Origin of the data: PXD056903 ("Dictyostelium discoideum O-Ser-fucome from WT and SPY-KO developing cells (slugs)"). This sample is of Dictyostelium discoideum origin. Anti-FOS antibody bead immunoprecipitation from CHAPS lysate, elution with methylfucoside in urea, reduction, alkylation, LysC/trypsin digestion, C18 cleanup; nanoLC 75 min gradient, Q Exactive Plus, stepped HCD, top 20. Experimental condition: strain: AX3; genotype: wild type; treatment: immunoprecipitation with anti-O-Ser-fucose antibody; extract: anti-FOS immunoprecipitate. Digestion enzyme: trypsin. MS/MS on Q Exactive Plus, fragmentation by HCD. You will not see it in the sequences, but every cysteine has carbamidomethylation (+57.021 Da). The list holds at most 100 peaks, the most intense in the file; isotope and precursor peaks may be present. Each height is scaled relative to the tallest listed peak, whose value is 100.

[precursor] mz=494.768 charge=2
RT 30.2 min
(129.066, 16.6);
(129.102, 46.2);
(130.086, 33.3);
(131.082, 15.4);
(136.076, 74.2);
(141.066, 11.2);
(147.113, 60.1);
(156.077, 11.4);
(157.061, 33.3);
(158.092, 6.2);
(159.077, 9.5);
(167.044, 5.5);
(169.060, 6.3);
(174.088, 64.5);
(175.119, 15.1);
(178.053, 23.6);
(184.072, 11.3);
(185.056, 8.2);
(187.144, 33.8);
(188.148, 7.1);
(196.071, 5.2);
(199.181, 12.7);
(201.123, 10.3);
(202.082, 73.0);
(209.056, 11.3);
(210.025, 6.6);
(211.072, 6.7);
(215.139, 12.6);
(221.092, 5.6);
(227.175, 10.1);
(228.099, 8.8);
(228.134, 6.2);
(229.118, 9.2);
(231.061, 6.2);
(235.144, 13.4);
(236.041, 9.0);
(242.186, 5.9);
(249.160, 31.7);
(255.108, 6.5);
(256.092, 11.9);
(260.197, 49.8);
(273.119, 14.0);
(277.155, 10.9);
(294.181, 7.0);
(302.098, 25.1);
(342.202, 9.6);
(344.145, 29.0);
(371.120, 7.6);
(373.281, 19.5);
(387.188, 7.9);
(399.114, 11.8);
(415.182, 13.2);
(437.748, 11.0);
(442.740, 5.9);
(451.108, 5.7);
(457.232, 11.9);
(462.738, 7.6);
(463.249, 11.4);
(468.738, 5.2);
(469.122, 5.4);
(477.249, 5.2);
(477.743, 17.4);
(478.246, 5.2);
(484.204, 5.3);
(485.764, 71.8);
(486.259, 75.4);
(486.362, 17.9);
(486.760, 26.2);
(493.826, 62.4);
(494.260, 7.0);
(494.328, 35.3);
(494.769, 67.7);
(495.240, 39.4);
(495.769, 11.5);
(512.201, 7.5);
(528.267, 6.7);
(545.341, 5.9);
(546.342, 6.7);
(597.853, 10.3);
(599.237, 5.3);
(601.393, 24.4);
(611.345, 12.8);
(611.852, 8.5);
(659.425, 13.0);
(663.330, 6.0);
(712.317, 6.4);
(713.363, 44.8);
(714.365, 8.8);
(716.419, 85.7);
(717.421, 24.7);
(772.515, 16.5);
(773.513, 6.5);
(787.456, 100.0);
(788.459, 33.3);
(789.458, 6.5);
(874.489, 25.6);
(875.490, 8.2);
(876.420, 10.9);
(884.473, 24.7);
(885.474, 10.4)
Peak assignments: 147.113 = y1; 260.197 = y2; 373.281 = y3; 486.362 = y4; 601.393 = y5; 716.419 = y6; 787.456 = y7; 874.489 = y8; 437.748 = y8^2; 202.082 = b2; 273.119 = b3; 129.102 = y1-H2O; 130.086 = y1-NH3; 242.186 = y2-H2O; 184.072 = b2-H2O; 185.056 = b2-NH3; 255.108 = b3-H2O; 256.092 = b3-NH3; 371.120 = b4-NH3; 599.237 = b6-NH3; 712.317 = b7-NH3; 174.088 = a2; 485.764 = precursor-H2O^2; 486.259 = precursor-NH3^2; 494.769 = precursor^2; 131.082 = int. SA-CO; 141.066 = int. SA-H2O; 159.077 = int. SA; 199.181 = int. LL-CO; 201.123 = int. DL-CO; 227.175 = int. LL; 229.118 = int. DL; 231.061 = int. DD; 302.098 = int. ADD; 342.202 = int. DLL; 344.145 = int. DDL; 415.182 = int. ADDL; 457.232 = int. DDLL; 486.760 = precursor-NH3^2 M+1; 717.421 = y6 M+1; 788.459 = y7 M+1; 789.458 = y7 M+2; 875.490 = y8 M+1
Top candidate: NSADDLLLK 0.99
Mods: none
Monoisotopic mass: 987.5237 Da
Explained intensity: 59%
From protein: Uncharacterized protein (DDB_G0273079, Q556W6)
Residues: 102-110
Species: Dictyostelium discoideum
Measured neutral mass: 987.521 Da